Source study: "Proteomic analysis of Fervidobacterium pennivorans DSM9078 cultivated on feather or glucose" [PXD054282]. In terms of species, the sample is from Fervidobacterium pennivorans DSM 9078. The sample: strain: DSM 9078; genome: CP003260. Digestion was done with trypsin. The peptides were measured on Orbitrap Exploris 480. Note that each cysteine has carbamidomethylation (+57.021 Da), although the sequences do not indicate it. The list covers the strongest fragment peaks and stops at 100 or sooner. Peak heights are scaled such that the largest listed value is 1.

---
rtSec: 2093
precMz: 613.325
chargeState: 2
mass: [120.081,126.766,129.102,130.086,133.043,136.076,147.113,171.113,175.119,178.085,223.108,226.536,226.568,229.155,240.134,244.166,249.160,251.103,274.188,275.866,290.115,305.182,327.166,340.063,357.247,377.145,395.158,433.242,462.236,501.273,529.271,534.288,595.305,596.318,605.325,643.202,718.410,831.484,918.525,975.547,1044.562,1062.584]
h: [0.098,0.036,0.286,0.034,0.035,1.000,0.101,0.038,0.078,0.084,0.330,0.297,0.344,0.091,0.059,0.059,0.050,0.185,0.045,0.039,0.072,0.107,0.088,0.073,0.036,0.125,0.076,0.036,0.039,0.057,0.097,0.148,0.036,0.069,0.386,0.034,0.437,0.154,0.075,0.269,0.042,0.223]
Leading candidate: YSGSILATQSAK
Confidence in the match: 0.99
PTMs: none
Chemical formula: C53H88N14O19
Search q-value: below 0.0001
Protein's organism: Fervidobacterium pennivorans
Cleavage: one end was not made by the enzyme
Peak annotations: y1-H2O 129.102 | y1-NH3 130.086 | Y immonium 136.076 | y1 147.113 | a2 223.108 | b2 251.103 | b3-H2O 290.115 | y3 305.182 | b4-H2O 377.145 | b4 395.158 | y4 433.242 | y5 534.288 | y6 605.325 | y7 718.410 | y9 918.525 | y10 975.547 | y11-H2O 1044.562 | y11 1062.584